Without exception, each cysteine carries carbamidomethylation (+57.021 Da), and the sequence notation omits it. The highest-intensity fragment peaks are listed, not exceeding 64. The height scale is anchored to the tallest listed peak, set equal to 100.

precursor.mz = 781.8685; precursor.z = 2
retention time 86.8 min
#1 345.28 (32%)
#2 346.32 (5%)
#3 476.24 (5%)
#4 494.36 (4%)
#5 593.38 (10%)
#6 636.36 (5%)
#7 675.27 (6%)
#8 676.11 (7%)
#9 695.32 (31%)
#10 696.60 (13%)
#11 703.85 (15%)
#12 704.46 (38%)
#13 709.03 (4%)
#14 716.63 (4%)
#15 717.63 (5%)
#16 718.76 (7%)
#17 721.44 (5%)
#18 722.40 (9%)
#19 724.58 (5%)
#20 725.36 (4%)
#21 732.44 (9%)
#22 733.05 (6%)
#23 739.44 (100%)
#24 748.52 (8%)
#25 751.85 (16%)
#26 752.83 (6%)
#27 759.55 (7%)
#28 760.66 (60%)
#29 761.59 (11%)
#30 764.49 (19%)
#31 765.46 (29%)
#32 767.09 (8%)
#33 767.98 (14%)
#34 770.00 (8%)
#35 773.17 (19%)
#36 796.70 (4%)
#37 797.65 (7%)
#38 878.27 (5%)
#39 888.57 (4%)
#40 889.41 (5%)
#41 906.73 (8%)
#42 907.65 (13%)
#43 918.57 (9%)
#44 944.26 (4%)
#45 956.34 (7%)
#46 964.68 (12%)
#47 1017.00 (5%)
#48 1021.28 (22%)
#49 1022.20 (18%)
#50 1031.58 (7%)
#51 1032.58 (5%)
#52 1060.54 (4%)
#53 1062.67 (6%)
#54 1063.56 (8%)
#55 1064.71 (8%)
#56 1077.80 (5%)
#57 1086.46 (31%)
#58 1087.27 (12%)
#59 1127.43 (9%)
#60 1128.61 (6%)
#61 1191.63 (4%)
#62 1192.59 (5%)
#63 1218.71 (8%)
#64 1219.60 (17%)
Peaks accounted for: y3 +PTK (345.28); y8 (918.57); y9 +L (1031.58); y10 +C (1191.63); y13(2+) +GGT (703.85); b8 (888.57); b11 +GCI (1218.71); p-18(2+) (773.17); y9+i (1032.58)
Assignment: [Carbamyl]-LGGTCLNEGCIPTK
Chance of being right: 0.35

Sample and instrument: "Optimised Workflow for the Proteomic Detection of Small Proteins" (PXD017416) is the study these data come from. Source species: Bacillus subtilis subsp. subtilis str. 168. Digested with trypsin. Fragmentation by CID. Low-resolution MS/MS; allow 0.5 m/z on fragment masses.